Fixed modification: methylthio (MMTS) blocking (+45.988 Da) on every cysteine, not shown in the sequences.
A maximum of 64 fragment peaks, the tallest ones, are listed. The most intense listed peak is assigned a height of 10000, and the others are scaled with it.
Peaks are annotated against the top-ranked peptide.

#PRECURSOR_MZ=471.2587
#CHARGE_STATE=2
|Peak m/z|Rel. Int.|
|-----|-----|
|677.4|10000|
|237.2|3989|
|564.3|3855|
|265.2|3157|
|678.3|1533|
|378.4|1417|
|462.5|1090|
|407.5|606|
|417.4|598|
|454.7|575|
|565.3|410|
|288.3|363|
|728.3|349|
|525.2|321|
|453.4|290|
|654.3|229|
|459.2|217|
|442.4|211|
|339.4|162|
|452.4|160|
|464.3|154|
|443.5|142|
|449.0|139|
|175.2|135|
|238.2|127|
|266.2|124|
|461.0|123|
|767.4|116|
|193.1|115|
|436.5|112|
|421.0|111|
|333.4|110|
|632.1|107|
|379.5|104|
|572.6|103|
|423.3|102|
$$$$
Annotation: y2 +IR 288.3, y3 +E 417.4, y4 +F 564.3, y5 +L 677.4, b2 +TY 265.2, b3 +L 378.4, b4 +F 525.2, b5 +E 654.3, a2 237.2, parent-H2O++ 462.5, b3 13C 379.5, y4 13C 565.3, y5 13C 678.3
Putative IDs:
- TYLFEIR (99%)
Chemical formula: C45H68N10O12
Theoretical neutral mass: 940.5018 Da
Matched intensity: 86%
Protein: Uncharacterized protein (BEMITA_LOCUS12074, A0A9P0F9F7)
Location: 288-294
Measured neutral mass: 940.503 Da
Residues the ladder does not order: T1-Y2, I6-R7

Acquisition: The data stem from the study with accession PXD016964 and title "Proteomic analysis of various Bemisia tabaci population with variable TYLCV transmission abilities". Taxonomy: Bemisia tabaci. Sample conditions: material: whole adult insects; medium: cotton seedlings. The digesting enzyme was trypsin. Instrument of acquisition: LTQ Orbitrap Velos. Fragment tolerance: 0.5 m/z.